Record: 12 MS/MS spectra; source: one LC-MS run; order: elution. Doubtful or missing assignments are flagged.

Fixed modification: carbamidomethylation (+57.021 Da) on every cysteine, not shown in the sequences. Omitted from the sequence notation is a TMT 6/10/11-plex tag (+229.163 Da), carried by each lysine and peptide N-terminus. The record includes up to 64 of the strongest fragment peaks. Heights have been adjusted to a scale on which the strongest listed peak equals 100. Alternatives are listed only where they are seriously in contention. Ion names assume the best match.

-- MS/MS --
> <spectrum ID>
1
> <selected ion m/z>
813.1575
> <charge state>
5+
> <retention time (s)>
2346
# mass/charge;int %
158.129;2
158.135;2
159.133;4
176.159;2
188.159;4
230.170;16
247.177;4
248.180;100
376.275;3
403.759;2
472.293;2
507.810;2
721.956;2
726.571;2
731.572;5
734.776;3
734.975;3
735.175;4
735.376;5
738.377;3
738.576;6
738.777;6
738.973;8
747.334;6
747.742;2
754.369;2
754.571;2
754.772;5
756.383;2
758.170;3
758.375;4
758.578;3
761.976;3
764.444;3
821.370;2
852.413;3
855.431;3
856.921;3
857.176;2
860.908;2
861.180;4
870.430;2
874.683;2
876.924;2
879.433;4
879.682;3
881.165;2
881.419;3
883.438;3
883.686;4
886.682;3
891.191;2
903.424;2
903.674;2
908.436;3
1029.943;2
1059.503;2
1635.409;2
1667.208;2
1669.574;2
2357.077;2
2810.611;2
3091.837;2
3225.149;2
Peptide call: none found

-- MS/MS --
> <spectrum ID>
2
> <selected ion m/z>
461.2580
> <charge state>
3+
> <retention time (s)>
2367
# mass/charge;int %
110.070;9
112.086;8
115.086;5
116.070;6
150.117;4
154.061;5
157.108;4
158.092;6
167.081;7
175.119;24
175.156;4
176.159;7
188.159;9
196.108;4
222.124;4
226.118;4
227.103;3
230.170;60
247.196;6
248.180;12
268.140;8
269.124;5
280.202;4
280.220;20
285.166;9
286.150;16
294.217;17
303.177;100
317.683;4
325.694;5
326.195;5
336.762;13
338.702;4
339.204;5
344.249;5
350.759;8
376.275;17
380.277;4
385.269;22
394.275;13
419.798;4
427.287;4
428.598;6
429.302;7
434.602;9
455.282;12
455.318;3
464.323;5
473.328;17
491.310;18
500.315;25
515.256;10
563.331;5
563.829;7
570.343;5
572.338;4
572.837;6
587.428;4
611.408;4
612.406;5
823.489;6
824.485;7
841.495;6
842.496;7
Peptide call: no reliable match

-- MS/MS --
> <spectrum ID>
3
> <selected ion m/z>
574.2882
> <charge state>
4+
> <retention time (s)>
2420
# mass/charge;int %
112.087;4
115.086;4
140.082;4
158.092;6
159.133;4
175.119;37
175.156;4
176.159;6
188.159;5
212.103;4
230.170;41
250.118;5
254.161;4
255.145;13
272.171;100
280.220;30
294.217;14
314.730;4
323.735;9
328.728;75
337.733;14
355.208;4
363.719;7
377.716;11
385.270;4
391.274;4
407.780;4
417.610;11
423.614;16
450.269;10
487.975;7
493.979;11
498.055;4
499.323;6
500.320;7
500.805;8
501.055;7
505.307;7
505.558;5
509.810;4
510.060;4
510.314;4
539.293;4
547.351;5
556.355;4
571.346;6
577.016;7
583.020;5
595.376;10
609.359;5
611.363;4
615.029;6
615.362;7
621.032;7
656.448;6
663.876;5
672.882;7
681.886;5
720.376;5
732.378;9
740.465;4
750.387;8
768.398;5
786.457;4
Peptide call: no peptide assigned

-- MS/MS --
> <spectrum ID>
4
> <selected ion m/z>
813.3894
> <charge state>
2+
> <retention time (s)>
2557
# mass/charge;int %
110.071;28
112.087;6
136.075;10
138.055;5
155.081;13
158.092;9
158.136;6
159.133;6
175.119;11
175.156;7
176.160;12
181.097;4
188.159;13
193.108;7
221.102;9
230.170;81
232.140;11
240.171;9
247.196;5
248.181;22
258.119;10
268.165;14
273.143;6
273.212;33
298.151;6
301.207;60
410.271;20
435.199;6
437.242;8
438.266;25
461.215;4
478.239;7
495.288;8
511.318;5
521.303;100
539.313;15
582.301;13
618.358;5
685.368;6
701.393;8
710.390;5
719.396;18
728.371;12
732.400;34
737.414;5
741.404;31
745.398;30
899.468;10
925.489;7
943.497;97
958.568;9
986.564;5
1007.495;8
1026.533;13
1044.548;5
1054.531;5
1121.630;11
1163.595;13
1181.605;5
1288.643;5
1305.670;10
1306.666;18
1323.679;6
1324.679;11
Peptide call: no reliable match

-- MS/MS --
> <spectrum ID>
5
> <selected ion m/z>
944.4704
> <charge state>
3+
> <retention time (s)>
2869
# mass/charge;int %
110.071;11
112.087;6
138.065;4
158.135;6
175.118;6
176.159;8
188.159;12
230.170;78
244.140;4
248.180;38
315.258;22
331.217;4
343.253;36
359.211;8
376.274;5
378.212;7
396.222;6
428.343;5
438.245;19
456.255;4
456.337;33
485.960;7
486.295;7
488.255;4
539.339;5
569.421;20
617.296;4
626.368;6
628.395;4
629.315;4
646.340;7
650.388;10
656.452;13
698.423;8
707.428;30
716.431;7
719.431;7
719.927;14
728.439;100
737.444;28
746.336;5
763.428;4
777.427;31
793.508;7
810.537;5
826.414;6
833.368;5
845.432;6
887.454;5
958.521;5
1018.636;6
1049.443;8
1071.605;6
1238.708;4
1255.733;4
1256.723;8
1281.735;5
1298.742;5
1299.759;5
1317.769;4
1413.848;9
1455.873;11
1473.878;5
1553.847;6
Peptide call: unidentified

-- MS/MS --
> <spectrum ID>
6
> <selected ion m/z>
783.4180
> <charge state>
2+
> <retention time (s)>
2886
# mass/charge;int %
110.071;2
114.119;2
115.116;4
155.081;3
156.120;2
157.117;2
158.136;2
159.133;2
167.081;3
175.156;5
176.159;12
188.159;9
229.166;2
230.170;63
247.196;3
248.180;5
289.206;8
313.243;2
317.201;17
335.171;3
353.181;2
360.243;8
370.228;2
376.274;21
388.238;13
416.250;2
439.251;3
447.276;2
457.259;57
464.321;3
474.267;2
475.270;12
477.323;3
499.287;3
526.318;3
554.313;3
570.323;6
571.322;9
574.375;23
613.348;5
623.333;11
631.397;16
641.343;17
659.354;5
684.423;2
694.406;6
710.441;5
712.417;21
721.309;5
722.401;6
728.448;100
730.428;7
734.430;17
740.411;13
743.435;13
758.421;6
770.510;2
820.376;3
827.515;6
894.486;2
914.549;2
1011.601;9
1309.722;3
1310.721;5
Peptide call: not identified

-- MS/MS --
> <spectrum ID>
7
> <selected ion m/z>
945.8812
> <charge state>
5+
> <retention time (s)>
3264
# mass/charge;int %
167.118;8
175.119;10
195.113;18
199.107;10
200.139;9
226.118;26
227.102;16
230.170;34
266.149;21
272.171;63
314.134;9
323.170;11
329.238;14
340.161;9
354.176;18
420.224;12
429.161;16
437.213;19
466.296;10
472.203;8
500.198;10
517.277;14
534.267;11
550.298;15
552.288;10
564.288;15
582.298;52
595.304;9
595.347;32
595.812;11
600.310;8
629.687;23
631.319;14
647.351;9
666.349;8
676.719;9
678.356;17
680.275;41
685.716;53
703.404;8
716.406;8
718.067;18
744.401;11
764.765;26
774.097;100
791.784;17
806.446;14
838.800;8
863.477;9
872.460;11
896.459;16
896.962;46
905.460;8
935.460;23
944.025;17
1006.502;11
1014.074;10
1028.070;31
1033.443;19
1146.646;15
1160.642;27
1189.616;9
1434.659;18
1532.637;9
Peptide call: no peptide assigned

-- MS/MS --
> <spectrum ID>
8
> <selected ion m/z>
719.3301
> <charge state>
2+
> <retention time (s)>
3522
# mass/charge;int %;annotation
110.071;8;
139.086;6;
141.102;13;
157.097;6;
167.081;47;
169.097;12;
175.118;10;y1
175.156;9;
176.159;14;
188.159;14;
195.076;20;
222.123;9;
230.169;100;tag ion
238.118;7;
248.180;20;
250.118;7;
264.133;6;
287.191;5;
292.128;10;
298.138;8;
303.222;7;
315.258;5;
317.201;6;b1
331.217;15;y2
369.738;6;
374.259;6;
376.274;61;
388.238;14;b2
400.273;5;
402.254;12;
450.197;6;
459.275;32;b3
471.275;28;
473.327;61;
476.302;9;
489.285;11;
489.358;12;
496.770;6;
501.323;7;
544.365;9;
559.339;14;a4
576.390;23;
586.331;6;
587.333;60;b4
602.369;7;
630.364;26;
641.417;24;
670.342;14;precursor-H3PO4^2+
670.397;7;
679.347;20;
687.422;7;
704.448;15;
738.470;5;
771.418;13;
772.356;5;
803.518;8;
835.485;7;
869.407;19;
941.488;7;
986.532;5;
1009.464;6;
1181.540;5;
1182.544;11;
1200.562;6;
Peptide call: SAAQVS(+79.97)SS(+79.97)RR - doubtful, 20%; or SAAQVSS(+79.97)S(+79.97)RR - doubtful, 15%
Localization is not certain.

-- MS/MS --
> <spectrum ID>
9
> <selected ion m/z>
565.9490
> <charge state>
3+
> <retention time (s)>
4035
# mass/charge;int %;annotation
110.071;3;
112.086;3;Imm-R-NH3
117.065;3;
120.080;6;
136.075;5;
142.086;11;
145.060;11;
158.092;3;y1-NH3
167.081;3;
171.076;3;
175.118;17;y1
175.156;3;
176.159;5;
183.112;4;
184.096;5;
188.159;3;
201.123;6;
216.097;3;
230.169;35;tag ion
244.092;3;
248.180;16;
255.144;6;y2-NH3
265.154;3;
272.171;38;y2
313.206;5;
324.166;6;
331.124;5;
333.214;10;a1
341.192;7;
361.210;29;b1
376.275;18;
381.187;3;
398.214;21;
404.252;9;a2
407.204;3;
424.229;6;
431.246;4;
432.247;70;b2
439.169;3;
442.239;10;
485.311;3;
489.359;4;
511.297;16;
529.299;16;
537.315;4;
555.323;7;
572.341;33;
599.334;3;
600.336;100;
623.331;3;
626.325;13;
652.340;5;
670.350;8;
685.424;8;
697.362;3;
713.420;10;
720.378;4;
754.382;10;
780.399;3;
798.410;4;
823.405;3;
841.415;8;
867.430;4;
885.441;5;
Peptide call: MAAGPEPPEWEPR - doubtful, 30%

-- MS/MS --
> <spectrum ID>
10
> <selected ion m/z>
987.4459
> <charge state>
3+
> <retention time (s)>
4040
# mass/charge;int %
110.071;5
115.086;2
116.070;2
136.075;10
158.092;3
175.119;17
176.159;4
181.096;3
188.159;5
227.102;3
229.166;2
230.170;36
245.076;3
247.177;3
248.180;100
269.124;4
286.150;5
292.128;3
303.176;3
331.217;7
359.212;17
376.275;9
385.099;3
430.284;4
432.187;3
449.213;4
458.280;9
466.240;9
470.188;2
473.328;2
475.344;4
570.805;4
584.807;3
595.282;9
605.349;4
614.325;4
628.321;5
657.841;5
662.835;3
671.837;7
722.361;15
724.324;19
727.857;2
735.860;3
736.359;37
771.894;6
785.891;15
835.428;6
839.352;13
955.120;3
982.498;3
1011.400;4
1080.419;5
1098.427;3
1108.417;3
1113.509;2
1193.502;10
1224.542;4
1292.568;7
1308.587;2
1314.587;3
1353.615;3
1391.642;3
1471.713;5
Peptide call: unknown

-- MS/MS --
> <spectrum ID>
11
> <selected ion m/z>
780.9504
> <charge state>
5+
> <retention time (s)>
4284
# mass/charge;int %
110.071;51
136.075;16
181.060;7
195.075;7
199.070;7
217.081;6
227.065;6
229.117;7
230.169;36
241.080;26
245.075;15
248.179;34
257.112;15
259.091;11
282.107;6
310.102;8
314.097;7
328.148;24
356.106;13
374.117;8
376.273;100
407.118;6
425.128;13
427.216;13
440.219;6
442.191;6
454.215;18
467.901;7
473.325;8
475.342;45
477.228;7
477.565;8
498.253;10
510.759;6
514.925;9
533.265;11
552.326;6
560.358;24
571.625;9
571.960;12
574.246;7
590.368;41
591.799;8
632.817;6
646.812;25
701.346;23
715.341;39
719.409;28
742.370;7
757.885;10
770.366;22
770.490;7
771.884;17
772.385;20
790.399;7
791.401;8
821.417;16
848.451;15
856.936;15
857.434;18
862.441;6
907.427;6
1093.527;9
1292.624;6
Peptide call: unidentified

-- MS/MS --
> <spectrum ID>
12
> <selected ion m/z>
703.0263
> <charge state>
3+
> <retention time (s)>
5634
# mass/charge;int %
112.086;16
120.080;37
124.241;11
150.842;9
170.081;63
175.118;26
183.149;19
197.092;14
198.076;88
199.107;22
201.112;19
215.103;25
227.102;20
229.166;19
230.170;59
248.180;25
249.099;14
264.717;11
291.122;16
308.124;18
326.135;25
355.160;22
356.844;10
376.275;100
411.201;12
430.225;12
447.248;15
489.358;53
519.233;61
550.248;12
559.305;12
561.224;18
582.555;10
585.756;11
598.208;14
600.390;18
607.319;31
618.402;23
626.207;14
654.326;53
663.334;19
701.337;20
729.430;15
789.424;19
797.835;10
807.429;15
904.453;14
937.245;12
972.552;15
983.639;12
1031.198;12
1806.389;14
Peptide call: not identified

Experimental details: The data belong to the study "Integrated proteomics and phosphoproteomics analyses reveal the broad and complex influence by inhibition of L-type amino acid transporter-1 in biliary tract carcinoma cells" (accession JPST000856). Sample species: Homo sapiens. Sample conditions: strain: KKU-213; material: biliary tract cancer cells; extract: IMAC phosphopeptide enrichment. The proteins underwent trypsin digestion. Run on Q Exactive.